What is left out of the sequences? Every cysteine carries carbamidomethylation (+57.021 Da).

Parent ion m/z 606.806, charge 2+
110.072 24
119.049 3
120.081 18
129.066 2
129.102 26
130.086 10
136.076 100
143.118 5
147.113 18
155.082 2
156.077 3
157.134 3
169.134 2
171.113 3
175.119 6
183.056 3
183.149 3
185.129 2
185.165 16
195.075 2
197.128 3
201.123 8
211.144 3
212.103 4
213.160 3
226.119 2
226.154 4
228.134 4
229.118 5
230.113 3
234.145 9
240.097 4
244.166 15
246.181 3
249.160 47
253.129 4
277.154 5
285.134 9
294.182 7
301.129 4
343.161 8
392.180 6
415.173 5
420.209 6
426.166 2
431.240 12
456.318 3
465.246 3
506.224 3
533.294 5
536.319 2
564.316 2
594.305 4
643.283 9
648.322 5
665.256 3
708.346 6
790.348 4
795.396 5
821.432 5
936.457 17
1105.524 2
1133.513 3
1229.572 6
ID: YIDINYHFK, confident
Molecular formula: C59H81N13O15; Calculated mass: 1211.5975 Da; Share of listed intensity explained: 67%; Cleavages seen: 7 of 8; Neutral mass: 1211.597 Da; Order taken from the database: Y1-I2
Interpreted peaks:
136.076: imm(Y)
249.160: a2
129.102: y1-18
110.072: imm(H)
120.081: imm(F)
147.113: y1
936.457: y7
431.240: y3
130.086: y1-17
285.134: int HF
343.161: int DIN
201.123: int ID-28
294.182: y2
392.180: b3
708.346: y5
277.154: b2
821.432: y6
229.118: int ID
415.173: int NYH
228.134: int IN
594.305: y4
301.129: int YH
506.224: int DINY

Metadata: Species listed for the study: Spodoptera frugiperda and Trichoplusia ni. Proteolysis was carried out with trypsin. Where isotope peaks gave a fragment's charge, it was converted to its singly charged m/z.